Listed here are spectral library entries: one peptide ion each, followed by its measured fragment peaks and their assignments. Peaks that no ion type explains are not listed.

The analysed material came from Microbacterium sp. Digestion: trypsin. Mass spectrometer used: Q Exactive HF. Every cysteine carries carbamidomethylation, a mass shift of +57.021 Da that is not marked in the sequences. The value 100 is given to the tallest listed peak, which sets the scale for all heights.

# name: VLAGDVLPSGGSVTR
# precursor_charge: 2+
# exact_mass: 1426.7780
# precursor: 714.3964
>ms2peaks
760.396;100.0 (y8)
213.160;37.1 (b2)
185.165;36.4 (a2)
873.479;31.0 (y9)
1215.634;25.1 (y13)
456.244;17.5 (b5)
1144.599;14.5 (y12)
972.540;13.8 (y10)
555.317;10.3 (b6)
357.177;9.8 (int(LAGD))
343.161;9.3 (int(AGDV))
1087.568;7.9 (y11)
244.093;7.5 (int(AGD))
438.235;7.0 (b5-18)
175.119;6.9 (y1)
428.249;4.9 (a5)
272.123;4.5 (int(GDV))
185.129;4.0 (int(LA))
284.196;3.8 (b3)
527.316;2.5 (a6)
576.315;2.2 (y6)
742.384;2.1 (y8-18)
663.340;1.8 (y7)
743.368;1.6 (y8-17)
668.399;1.5 (b7)
385.206;1.3 (int(GDVL))
Confidence: almost certain

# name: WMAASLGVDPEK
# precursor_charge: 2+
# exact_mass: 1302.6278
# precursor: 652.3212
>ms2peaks
373.209;100.0 (y3)
159.092;98.4 (immonium W)
986.516;79.8 (y10)
290.132;71.8 (a2)
915.483;32.2 (y9)
844.443;31.6 (y8)
318.127;31.4 (b2)
644.323;25.5 (y6)
1117.561;21.7 (y11)
488.236;21.2 (y4)
389.166;20.9 (b3)
147.113;20.0 (y1)
227.103;16.2 (int(PE))
757.408;15.1 (y7)
104.053;10.3 (immonium M)
129.103;6.1 (y1-18)
355.196;5.1 (y3-18)
199.108;5.0 (int(PE-28))
159.078;4.5 (int(AS))
276.156;4.5 (y2)
130.087;4.4 (y1-17)
Confidence: almost certain